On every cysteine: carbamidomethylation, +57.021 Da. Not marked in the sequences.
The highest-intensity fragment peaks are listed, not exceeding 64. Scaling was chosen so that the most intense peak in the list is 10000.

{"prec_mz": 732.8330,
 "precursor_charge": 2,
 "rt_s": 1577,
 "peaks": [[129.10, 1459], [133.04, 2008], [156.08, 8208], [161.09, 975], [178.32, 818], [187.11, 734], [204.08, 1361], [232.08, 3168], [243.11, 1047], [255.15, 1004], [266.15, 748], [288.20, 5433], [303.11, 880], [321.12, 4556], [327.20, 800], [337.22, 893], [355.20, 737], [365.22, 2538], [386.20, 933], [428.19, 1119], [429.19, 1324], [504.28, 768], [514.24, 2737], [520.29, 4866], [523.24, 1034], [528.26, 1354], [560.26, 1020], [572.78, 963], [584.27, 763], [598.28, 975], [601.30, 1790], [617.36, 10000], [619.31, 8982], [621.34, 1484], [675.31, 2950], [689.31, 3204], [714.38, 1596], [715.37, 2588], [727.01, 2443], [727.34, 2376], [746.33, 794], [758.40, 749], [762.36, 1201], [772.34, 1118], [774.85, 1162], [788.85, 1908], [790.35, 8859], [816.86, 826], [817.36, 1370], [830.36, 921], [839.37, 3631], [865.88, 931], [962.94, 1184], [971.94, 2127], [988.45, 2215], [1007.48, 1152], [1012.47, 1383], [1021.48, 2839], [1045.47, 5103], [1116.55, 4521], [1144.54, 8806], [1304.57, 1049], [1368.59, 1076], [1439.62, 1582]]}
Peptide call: RNTGMETPTGVCAA [confident, 99%]
Modified residues: only the fixed ones
Formula: C57H97N19O22S2
Calculated mass: 1463.6497 Da
Cleavages seen: 7 of 13
Source protein: Monocyte differentiation antigen CD14 (CD14, P08571)
Position in protein: 230-243
Organism: Homo sapiens
Precursor neutral mass: 1463.651 Da
Peptide ends: one end was not made by the enzyme
Order taken from the database: R1-M5, P8-T9
Peak identities:
* 161.09 = y2
* 321.12 = y3
* 675.31 = y7
* 560.26 = b5
* 689.31 = b6
* 790.35 = b7
* 988.45 = b9
* 1045.47 = b10
* 523.24 = b10^2+
* 1144.54 = b11
* 572.78 = b11^2+
* 1304.57 = b12
* 303.11 = y3-H2O
* 772.34 = b7-H2O
* 514.24 = b10-H2O^2+
* 762.36 = a7
* 1116.55 = a11
* 355.20 = PTGV internal
* 133.04 = immonium C(cam)

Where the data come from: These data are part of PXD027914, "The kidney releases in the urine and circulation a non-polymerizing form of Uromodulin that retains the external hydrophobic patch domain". This sample is of Homo sapiens origin. The proteins underwent chymotrypsin digestion. These are HCD spectra.